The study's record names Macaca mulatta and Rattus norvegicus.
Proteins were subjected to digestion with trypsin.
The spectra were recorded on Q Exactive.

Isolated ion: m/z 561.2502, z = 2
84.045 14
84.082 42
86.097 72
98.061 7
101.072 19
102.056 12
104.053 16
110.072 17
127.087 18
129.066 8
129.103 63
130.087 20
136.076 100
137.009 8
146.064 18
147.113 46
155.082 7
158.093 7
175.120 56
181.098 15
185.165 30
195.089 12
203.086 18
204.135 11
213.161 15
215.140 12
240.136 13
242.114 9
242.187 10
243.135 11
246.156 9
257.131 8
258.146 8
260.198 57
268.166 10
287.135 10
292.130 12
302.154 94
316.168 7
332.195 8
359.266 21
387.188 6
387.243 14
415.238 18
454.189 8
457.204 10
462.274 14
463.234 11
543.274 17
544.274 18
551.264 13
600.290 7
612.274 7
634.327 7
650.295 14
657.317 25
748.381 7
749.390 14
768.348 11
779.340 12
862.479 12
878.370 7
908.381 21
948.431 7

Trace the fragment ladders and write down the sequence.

Precursor (2+) at m/z 561.2502: neutral mass 1120.486 Da.

y ladder from the C-terminus, baseline water + proton = 19.018:
y1 147.113: +128.095 = K
y2 204.135: +57.022 = G
y3 332.195: +128.060 = Q
y4 463.234: +131.039 = M
y5 600.290: +137.056 = H
y6 657.317: +57.027 = G
y8 948.431: +291.114 = a gap consistent with Q + Y
From the final y ion to the full peptide (MH+): 173.06 = M with the terminal +42.01

What the steps support is [+42.0106]-M<291.114>GHMQGK; they leave the rest open.

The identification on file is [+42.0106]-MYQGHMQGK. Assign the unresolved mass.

YQ accounts for the 291.114 gap (calc. 291.122).
Whole peptide: calculated 1120.479 Da, measured 1120.486.

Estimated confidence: 90%
Peak identities:
* 147.113 = y1
* 204.135 = y2
* 332.195 = y3
* 463.234 = y4
* 600.290 = y5
* 657.317 = y6
* 948.431 = y8
* 129.103 = y1-H2O
* 130.087 = y1-NH3
* 768.348 = y7-NH3
* 146.064 = a1
* 454.189 = int QGHM
* 84.045 = imm(Q-NH3)
* 84.082 = imm(K-NH3)
* 101.072 = imm(Q)
* 104.053 = imm(M)
* 110.072 = imm(H)
* 136.076 = imm(Y)